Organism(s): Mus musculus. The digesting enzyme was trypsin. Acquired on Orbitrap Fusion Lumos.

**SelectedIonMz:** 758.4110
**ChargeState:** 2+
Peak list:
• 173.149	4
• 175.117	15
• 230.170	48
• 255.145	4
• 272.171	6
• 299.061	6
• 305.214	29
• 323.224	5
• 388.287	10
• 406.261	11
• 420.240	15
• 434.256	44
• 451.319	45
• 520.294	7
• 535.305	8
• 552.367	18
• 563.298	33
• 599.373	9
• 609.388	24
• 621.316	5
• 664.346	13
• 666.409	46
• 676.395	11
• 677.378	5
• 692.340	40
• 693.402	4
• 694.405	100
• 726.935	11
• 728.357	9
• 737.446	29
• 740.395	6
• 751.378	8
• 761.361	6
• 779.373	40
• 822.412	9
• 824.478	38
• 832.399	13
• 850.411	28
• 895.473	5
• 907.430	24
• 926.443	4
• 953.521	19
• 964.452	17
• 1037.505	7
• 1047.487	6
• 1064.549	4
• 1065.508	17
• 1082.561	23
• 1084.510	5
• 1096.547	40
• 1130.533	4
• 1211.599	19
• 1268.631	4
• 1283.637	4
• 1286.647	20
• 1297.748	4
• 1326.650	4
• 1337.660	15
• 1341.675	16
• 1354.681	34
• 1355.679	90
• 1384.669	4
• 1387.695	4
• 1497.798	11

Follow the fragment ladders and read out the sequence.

The 2+ precursor at m/z 758.4110 corresponds to a neutral mass of 1514.807 Da.

Series: y; read from: C-terminus; start: water plus a proton (19.018):
y1 451.319: +432.301 = K(+304.21)
y2 552.367: +101.048 = T
y3 609.388: +57.021 = G
y4 666.409: +57.021 = G
y5 737.446: +71.037 = A
y6 824.478: +87.032 = S
y7 953.521: +129.043 = E
y8 1082.561: +129.040 = E
Step from the last y ion to MH+: 433.25 = E with the terminal +304.21

b-ion ladder, read starting at the N-terminus, from a single proton (1.007):
b1 434.256: +433.249 = E with the terminal +304.21
b2 563.298: +129.042 = E
b3 692.340: +129.042 = E
b4 779.373: +87.033 = S
b5 850.411: +71.038 = A
b6 907.430: +57.019 = G
b7 964.452: +57.022 = G
b8 1065.508: +101.056 = T
(MH+ - H2O) less the final b ion: 432.30 = K(+304.21)

The match is the peptide [TMTpro]-EEESAGGTK[TMTpro]. Its calculated mass is 1514.807 Da.

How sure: 99%
Peak annotations:
- 305.214: whole tag
- 406.261: a1
- 434.256: b1
- 451.319: y1
- 535.305: a2
- 552.367: y2
- 563.298: b2
- 609.388: y3
- 664.346: a3
- 666.409: y4
- 692.340: b3
- 737.446: y5
- 751.378: a4
- 761.361: b4-H2O
- 779.373: b4
- 822.412: a5
- 824.478: y6
- 832.399: b5-H2O
- 850.411: b5
- 907.430: b6
- 953.521: y7
- 964.452: b7
- 1037.505: a8
- 1047.487: b8-H2O
- 1064.549: y8-H2O
- 1065.508: b8
- 1082.561: y8